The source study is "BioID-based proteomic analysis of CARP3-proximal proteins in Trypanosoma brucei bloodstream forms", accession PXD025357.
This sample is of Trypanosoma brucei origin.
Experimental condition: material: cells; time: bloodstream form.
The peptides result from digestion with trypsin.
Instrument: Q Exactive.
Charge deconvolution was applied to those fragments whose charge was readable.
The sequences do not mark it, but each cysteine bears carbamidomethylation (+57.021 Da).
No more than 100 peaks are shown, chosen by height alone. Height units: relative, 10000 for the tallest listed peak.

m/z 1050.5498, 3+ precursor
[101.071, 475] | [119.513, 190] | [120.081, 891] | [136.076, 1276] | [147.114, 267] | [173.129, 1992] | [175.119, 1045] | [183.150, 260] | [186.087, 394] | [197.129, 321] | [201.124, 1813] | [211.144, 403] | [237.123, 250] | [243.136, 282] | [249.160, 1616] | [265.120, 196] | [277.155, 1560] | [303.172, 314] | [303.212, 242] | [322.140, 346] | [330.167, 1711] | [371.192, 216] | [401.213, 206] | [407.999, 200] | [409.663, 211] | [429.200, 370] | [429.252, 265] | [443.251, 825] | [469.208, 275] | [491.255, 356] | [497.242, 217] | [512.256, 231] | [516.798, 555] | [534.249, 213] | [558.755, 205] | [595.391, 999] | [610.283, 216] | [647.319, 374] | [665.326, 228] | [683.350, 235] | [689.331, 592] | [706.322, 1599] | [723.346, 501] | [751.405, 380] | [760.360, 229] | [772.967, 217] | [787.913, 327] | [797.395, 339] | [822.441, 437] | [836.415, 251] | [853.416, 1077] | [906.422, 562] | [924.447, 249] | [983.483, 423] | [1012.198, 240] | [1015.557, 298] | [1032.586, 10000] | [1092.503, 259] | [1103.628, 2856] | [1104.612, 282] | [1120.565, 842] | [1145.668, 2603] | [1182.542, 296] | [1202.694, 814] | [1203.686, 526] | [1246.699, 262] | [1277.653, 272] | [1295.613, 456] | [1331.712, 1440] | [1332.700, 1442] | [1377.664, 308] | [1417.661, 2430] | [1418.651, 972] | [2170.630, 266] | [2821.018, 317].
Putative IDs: {"SLELFNAAHPNPTGQQIEVAPIAFLTTNR": "90%"}
Elemental formula: C141H221N39O43 | Calculated monoisotopic mass: 3148.6305 Da | Cleavages seen: 13 of 28 | Species: Trypanosoma brucei | Observed mass: 3148.628 Da | Residues the ladder does not order: S1-L2, F5-H9, P10-Q16, P21-I22, F24-L25, T26-N28
Fragment annotation: [(175.12, "y_1"), (491.26, "y_4"), (751.41, "y_6"), (822.44, "y_7"), (1032.59, "y_9"), (516.80, "y_9++"), (1103.63, "y_10"), (1202.69, "y_11"), (1331.71, "y_12"), (201.12, "b_2"), (330.17, "b_3"), (443.25, "b_4"), (983.48, "b_9"), (853.42, "b_16++"), (237.12, "y_4-H2O++"), (1015.56, "y_9-NH3"), (173.13, "a_2"), (183.15, "internal PI-CO"), (186.09, "internal NA"), (211.14, "internal PI"), (243.14, "internal LE"), (371.19, "internal QIE"), (429.25, "internal PIAF"), (101.07, "imm Q"), (120.08, "imm F")]